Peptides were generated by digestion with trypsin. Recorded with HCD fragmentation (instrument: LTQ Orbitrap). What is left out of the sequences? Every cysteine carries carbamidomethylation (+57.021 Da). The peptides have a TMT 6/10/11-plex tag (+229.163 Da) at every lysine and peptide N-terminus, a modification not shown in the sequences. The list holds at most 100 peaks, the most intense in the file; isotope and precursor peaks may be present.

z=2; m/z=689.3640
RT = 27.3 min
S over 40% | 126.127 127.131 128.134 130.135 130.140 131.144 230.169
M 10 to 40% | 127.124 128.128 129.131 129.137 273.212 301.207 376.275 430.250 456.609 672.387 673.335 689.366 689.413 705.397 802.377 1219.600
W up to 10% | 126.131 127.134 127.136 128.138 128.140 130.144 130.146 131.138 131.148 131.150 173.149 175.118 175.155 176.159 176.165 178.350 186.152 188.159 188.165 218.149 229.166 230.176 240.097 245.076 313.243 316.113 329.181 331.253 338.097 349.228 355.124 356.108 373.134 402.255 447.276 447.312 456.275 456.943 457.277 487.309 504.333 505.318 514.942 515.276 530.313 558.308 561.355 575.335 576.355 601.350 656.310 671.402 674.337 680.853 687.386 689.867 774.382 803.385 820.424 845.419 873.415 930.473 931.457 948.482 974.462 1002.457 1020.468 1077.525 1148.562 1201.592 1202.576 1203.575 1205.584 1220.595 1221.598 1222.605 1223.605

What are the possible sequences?
  AEQDEAEK [very strong, 99%]

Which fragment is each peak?
reporter ion	126.127
reporter ion	126.131
reporter ion	127.124
reporter ion	127.131
reporter ion	127.134
reporter ion	127.136
reporter ion	128.128
reporter ion	128.134
reporter ion	128.138
reporter ion	128.140
reporter ion	129.131
reporter ion	129.137
reporter ion	130.135
reporter ion	130.140
reporter ion	130.144
reporter ion	130.146
reporter ion	131.138
reporter ion	131.144
reporter ion	131.148
reporter ion	131.150
cleaved tag	230.169
int DE	245.076
a1+	273.212
b1+	301.207
int DEA	316.113
int EQD-H2O	355.124
int EQD	373.134
y1+	376.275
a2+	402.255
b2+	430.250
y2-H2O+	487.309
y2+	505.318
a3+	530.313
b3+	558.308
y3+	576.355
b4-NH3+	656.310
b4+	673.335
b4+ 13C	674.337
prec-NH3++	680.853
y4-H2O+	687.386
prec++	689.366
prec++ 13C	689.867
y4+	705.397
a5+	774.382
b5+	802.377
b5+ 13C	803.385
y5+	820.424
a6+	845.419
b6+	873.415
y6-H2O+	930.473
y6-NH3+	931.457
y6+	948.482
a7+	974.462
b7+	1002.457
y7+	1077.525

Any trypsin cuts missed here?
None.

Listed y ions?
y1, y2, y3, y4, y5, y6 and y7.

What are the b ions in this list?
b1, b2, b3, b4, b5, b6 and b7.

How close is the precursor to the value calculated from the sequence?
A theoretical m/z of 689.3667 puts the error at -4.0 ppm.